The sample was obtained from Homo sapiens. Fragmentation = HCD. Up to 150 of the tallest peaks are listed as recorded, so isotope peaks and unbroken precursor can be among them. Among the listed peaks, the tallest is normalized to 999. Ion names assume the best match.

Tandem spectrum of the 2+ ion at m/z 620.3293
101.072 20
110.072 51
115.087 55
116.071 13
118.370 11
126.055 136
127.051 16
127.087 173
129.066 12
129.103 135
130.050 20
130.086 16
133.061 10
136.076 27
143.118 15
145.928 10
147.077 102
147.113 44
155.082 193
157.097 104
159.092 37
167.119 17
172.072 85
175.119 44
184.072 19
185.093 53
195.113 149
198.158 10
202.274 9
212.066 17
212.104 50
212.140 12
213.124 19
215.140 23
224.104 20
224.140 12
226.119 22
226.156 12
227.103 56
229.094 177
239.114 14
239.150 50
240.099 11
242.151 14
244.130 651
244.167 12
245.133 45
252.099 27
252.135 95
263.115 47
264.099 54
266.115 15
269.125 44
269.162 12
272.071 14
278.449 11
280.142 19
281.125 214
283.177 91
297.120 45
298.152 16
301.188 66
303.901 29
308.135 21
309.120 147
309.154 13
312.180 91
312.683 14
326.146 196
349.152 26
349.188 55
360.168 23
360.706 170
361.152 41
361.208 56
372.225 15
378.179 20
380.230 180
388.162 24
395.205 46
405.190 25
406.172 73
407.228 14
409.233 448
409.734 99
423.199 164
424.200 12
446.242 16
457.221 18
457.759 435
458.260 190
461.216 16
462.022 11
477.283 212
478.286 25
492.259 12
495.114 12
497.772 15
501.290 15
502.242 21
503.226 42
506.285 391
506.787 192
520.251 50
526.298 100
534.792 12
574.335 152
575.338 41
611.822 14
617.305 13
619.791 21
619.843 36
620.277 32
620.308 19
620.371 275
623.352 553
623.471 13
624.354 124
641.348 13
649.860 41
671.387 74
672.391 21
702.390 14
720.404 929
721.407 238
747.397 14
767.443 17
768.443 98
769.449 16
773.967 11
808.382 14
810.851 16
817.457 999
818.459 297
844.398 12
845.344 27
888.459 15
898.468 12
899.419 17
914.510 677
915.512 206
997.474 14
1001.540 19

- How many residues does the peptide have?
  A total of 12 residues.

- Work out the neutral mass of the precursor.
  1238.644 Da = 2 × (m/z − 1.00728).

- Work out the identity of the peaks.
  147.08: y1, 244.13: y2, 372.23: y3, 526.30: y5, 623.35: y6, 312.18: y6^2, 720.40: y7, 360.71: y7^2, 817.46: y8, 409.23: y8^2, 914.51: y9, 457.76: y9^2, 269.13: b2, 326.15: b3, 423.20: b4, 520.25: b5, 617.31: b6, 129.07: y1-H2O, 130.05: y1-NH3, 226.12: y2-H2O, 227.10: y2-NH3, 252.10: b2-NH3, 308.14: b3-H2O, 309.12: b3-NH3, 405.19: b4-H2O, 406.17: b4-NH3, 502.24: b5-H2O, 503.23: b5-NH3, 298.15: a3, 395.21: a4, 492.26: a5, 127.09: internal-GP-CO, 155.08: internal-GP, 167.12: internal-PP-CO, 195.11: internal-PP, 226.16: internal-KP, 252.14: internal-GPP, 283.18: internal-PGK, 349.19: internal-GPPP, 380.23: internal-PPGK, 446.24: internal-PPPPG, 477.28: internal-PPPGK, 574.34: internal-PPPPGK, 101.07: imm(Q), 245.13: y2 isotope, 312.68: y6^2 isotope, 361.21: y7^2 isotope, 409.73: y8^2 isotope, 424.20: b4 isotope, 458.26: y9^2 isotope, 478.29: internal-PPPGK isotope, 575.34: internal-PPPPGK isotope, 624.35: y6 isotope, 721.41: y7 isotope, 818.46: y8 isotope, 915.51: y9 isotope

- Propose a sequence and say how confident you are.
    [Carbamyl]-PQGPPPPPGKPQ (confident)